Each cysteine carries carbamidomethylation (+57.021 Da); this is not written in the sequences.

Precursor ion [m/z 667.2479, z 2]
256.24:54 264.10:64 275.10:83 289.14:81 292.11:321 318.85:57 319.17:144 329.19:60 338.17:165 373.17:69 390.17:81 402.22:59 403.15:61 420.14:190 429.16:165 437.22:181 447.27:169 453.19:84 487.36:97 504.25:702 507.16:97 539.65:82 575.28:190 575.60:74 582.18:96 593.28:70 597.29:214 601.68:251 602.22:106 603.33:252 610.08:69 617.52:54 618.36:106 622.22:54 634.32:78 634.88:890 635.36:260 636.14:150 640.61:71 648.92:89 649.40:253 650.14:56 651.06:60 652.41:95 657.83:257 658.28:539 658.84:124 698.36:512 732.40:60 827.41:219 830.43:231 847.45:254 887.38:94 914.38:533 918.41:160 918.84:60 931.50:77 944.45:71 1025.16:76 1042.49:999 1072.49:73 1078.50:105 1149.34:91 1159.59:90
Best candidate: MCQSETCFDR
Confidence: 0.99
Lower-ranked matches: none in contention
Modifications: only the fixed ones
Calculated mass: 1332.4897 Da
Error: -6.3 ppm
From protein: ShKT domain-containing protein (AB1Y20_022548, A0AB34JHW3)
Organism: Prymnesium parvum
Measured neutral mass: 1332.481 Da
Order not fixed by the main ion series: F8-R10
Peaks accounted for:
264.10: a2
292.11: b2
402.22: b3-H2O
403.15: b3-NH3
420.14: b3
437.22: y3
507.16: b4
597.29: y4
601.68: y9++
658.28: precursor-H2O++
698.36: y5
827.41: y6
914.38: y7
1042.49: y8

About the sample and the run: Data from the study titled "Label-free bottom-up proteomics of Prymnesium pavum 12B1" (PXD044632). The biological source of the sample is Prymnesium parvum. Sample details: strain: 12B1; material: lyophilized cell pellet; extract: tryptic peptides (urea/SDS lysate). The peptides result from digestion with trypsin. Spectra were acquired by CID fragmentation; the instrument was Orbitrap Fusion. MS2 resolution: low (0.5 m/z tolerance).